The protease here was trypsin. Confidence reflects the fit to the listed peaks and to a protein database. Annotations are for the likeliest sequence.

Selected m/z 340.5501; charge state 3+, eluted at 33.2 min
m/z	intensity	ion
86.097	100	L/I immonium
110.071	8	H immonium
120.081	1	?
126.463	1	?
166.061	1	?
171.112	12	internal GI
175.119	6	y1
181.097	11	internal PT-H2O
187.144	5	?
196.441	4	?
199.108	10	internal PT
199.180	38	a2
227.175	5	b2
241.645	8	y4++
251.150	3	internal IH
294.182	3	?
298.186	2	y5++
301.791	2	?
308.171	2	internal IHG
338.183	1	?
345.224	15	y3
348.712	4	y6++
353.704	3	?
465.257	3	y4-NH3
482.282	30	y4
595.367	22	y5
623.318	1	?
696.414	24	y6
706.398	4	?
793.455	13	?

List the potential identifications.
  ILPTIHGIR [0.99]

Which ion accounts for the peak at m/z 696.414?
m/z: 696.414 | Ion: y6 | Description: the last 6 residues (TIHGIR), charge 1+

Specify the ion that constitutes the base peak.
The signal at m/z 86.097 is annotated L/I immonium: the immonium ion of leucine or isoleucine.

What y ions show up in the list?
y1, y3, y4, y5 and y6.